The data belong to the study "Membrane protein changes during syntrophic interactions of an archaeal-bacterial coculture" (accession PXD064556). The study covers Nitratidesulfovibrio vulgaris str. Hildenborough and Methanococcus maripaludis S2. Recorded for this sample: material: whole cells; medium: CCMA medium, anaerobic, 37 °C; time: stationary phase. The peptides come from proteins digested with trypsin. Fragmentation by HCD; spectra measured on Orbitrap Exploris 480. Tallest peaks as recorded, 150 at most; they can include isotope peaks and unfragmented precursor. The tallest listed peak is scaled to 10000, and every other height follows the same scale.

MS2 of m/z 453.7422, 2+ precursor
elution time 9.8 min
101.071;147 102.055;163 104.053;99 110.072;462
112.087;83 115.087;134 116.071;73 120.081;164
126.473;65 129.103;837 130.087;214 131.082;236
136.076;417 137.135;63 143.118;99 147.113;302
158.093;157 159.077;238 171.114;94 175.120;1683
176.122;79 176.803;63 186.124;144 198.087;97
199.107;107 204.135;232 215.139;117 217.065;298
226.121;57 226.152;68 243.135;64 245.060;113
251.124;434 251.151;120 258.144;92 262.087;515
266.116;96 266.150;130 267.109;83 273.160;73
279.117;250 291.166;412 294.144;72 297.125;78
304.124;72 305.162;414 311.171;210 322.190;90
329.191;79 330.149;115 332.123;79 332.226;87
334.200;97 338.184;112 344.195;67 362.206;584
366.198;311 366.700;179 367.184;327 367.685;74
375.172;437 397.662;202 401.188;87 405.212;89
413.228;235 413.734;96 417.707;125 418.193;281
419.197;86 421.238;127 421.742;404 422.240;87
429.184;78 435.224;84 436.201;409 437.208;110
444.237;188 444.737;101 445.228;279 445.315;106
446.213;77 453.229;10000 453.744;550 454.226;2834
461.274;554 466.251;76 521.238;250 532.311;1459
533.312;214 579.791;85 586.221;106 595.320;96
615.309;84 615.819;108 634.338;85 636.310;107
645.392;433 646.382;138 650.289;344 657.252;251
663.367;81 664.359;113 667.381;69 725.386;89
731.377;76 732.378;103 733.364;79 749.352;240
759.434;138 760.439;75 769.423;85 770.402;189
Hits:
1) M(ox)NIAVASGK (almost certain, 99%)
Modified residues: oxidation on M1; Theoretical neutral mass: 905.4641 Da; Observed mass: 905.470 Da; Order taken from the database: none
Peak labels:
y6: 532.31
y1-H2O: 129.10
y4: 362.21
y5: 461.27
precursor 2+: 453.74
b2: 262.09
b3: 375.17
y7: 645.39
y3: 291.17
precursor-CH4SO 2+: 421.74
y1: 147.11
precursor-NH3 2+: 445.23
y2: 204.14
y1-NH3: 130.09
y6 M+1: 533.31
b3-CH4SO: 311.17
y2-H2O: 186.12
y8: 759.43
b2-NH3: 245.06
immonium M: 104.05
b2-CH4SO: 198.09
y6-NH3 2+: 258.14
precursor-CH4SO 2+ M+1: 422.24
b4-NH3: 429.18
b4: 446.21
y8 M+1: 760.44
y3-H2O: 273.16
y4-H2O: 344.20